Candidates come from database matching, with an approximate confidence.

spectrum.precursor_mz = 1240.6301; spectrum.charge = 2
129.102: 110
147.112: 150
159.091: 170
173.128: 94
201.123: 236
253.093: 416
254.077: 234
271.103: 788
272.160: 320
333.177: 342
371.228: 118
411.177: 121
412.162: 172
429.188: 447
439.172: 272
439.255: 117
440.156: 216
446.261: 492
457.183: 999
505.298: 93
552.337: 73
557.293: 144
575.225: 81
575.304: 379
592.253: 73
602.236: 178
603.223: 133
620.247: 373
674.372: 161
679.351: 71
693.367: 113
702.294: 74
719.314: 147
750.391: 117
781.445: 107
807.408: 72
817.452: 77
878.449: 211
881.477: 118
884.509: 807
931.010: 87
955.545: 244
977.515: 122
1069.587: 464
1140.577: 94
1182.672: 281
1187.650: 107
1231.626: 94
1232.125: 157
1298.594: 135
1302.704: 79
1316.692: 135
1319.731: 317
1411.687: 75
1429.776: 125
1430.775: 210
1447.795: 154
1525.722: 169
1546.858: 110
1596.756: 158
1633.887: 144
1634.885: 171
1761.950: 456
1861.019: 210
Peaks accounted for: 147.112 [y1], 333.177 [y3], 446.261 [y4], 575.304 [y5], 674.372 [y6], 884.509 [y8], 955.545 [y9], 1069.587 [y10], 1182.672 [y11], 1319.731 [y12], 1447.795 [y13], 1546.858 [y14], 1633.887 [y15], 817.452 [y15++], 1761.950 [y17], 881.477 [y17++], 1861.019 [y18], 931.010 [y18++], 271.103 [b2], 457.183 [b3], 620.247 [b4], 719.314 [b5], 1298.594 [b11], 1411.687 [b12], 1525.722 [b13], 1596.756 [b14], 129.102 [y1-H2O], 557.293 [y5-H2O], 1302.704 [y12-NH3], 1429.776 [y13-H2O], 1430.775 [y13-NH3], 253.093 [b2-H2O], 254.077 [b2-NH3], 439.172 [b3-H2O], 440.156 [b3-NH3], 602.236 [b4-H2O], 603.223 [b4-NH3], 702.294 [b5-NH3], 429.188 [a3], 592.253 [a4], 1231.626 [precursor-H2O++], 1232.125 [precursor-NH3++], 439.255 [internal PLVE], 552.337 [internal PLVEL], 159.091 [W immonium], 1634.885 [y15 isotope]
Interpretation: (+42.01)-NNWYVGASVQHLNAPLVELGEK [tentative]
Observed mass: 2479.246 Da

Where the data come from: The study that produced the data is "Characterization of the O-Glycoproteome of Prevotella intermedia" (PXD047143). Species: Prevotella intermedia ATCC 25611 = DSM 20706. Experimental condition: strain: ATCC 25611. Protein cleavage by trypsin. Measured on Orbitrap Fusion Lumos.